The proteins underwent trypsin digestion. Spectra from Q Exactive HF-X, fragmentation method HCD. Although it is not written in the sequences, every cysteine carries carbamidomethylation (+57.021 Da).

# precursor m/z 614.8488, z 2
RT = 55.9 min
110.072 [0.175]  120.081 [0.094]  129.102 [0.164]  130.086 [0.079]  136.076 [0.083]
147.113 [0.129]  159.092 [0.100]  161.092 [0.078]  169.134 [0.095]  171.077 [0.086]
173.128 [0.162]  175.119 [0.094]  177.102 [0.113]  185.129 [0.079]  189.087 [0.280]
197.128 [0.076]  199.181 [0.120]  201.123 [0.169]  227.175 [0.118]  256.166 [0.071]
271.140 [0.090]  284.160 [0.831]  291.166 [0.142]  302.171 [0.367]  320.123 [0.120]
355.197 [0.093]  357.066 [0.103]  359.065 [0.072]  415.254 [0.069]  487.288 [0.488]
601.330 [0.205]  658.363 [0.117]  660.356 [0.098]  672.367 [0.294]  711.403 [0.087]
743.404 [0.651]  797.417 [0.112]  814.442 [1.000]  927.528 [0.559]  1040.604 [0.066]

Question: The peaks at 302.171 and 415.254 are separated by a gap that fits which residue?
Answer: The peaks are 113.083 apart, matching leucine or isoleucine (L/I) with residue mass 113.084.

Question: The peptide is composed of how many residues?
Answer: It has 13 residues.

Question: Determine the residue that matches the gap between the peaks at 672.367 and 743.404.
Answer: The two peaks differ by 71.037; this matches alanine (A), residue mass 71.037.

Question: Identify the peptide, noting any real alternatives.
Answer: TSILAAANPVGSK
Confidence in the match: 0.99

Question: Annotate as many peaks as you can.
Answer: y1 at 147.113 | y3 at 291.166 | y5 at 487.288 | y6 at 601.330 | y7 at 672.367 | y8 at 743.404 | y9 at 814.442 | y10 at 927.528 | y11 at 1040.604 | b2 at 189.087 | b3 at 302.171 | b4 at 415.254 | y1-H2O at 129.102 | y1-NH3 at 130.086 | y9-NH3 at 797.417 | b2-H2O at 171.077 | b3-H2O at 284.160 | a2 at 161.092 | int(PV-CO) at 169.134 | int(SI-CO) at 173.128 | int(LA) at 185.129 | int(PV) at 197.128 | int(IL-CO) at 199.181 | int(SI) at 201.123 | int(IL) at 227.175 | int(LAA) at 256.166

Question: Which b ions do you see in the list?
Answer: b2, b3 and b4.

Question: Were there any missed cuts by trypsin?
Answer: The peptide contains none.

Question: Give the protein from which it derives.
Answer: DNA replication licensing factor MCM4 (A0A0F7SNT7), residues 682 to 694.